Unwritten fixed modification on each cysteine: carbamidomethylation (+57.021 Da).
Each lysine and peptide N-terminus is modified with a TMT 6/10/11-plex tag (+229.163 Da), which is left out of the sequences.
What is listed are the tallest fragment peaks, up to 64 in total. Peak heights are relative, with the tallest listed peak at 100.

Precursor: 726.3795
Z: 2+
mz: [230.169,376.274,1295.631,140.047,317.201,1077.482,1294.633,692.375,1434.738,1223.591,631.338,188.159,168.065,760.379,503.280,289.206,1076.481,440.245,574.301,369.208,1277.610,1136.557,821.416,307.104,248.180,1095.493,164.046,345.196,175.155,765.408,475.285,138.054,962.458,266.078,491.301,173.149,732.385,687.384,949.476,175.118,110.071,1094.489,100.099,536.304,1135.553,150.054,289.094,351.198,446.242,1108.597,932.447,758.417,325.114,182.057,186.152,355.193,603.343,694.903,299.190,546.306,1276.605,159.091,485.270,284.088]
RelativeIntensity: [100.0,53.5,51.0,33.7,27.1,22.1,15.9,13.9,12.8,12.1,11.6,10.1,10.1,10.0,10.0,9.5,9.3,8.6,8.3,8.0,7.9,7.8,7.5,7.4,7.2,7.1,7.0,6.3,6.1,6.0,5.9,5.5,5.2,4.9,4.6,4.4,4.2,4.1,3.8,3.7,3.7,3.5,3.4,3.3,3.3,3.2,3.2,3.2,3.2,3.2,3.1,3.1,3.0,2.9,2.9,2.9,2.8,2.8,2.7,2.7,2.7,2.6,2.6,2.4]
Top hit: SWQESNDK [99%]
Molecular formula: C57[13C]8H100N14[15N]2O21 | Monoisotopic mass: 1450.7458 Da | Mass error: -0.9 ppm | Bond coverage: 6 of 7 | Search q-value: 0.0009 | Protein match: C-type lectin domain-containing protein (NEMVEDRAFT_v1g198924, A7RLP1) | Residues: 924-931 | Precursor neutral mass: 1450.744 Da | Order not shown by the fragments: S5-N6
Fragment ions:
ion	m/z
W immonium	159.091
whole tag	230.169
a1	289.206
b1	317.201
y1	376.274
a2	475.285
b2-H2O	485.270
y2	491.301
b2	503.280
a3	603.343
b3	631.338
y4	692.375
a4	732.385
b4	760.379
y5	821.416
y6-NH3	932.447
y6	949.476
b7	1076.481
y7	1135.553

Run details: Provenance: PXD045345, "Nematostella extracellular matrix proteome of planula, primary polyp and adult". In terms of species, the sample is from Nematostella vectensis. The enzyme used for digestion was trypsin. Run on Q Exactive.